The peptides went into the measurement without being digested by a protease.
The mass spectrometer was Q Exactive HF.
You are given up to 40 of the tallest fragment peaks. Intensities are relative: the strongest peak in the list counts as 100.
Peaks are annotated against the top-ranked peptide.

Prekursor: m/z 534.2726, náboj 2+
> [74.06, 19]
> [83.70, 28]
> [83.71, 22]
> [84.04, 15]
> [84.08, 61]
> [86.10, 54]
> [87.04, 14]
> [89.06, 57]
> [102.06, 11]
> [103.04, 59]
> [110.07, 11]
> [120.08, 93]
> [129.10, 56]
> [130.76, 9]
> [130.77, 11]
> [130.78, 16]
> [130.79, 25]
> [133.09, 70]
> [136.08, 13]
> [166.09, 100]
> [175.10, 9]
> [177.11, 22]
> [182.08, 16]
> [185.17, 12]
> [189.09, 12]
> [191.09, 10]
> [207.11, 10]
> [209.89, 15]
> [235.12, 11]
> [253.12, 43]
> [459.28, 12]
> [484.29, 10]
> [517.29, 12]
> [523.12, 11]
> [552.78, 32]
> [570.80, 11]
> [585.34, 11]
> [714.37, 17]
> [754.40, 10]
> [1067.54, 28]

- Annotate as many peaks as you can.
  - 166.09: y1+ +F
- 253.12: y2+ +S
- 484.29: b4+
- 585.34: b5+ +T
- 714.37: b6+ +E
- 1067.54: parent+
- 74.06: immonium T
- 84.04: immonium E-H2O
- 84.08: immonium K-NH3
- 86.10: immonium L/I
- 102.06: immonium E
- 120.08: immonium F

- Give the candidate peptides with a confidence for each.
  KQNITETSF
Est. probability: 0.99